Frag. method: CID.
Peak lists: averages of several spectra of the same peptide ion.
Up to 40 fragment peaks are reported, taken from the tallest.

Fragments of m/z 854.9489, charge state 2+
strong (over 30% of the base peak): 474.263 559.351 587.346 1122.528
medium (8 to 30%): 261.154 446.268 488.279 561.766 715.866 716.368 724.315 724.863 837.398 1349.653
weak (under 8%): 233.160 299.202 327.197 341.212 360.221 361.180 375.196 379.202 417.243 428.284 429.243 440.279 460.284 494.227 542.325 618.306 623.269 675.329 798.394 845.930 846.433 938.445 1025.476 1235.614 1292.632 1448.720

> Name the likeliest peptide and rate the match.
- IFVGGLPSTLTEDGFR [99%]

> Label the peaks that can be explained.
379.202 is y3 | 494.227 is y4 | 623.269 is y5 | 724.315 is y6 | 837.398 is y7 | 938.445 is y8 | 1025.476 is y9 | 1122.528 is y10 | 561.766 is y10^2 | 1235.614 is y11 | 618.306 is y11^2 | 1292.632 is y12 | 1349.653 is y13 | 675.329 is y13^2 | 1448.720 is y14 | 724.863 is y14^2 | 798.394 is y15^2 | 261.154 is b2 | 360.221 is b3 | 417.243 is b4 | 474.263 is b5 | 587.346 is b6 | 233.160 is a2 | 446.268 is a5 | 559.351 is a6 | 845.930 is parent-18^2 | 327.197 is internal VGGL | 361.180 is internal FVGG | 846.433 is parent-18^2 13C

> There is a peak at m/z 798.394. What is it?
The peak at m/z 798.394 is y15^2: the last 15 residues (FVGGLPSTLTEDGFR), charge 2+.

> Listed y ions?
y3, y4, y5, y6, y7, y8, y9, y10, y11, y12, y13, y14 and y15.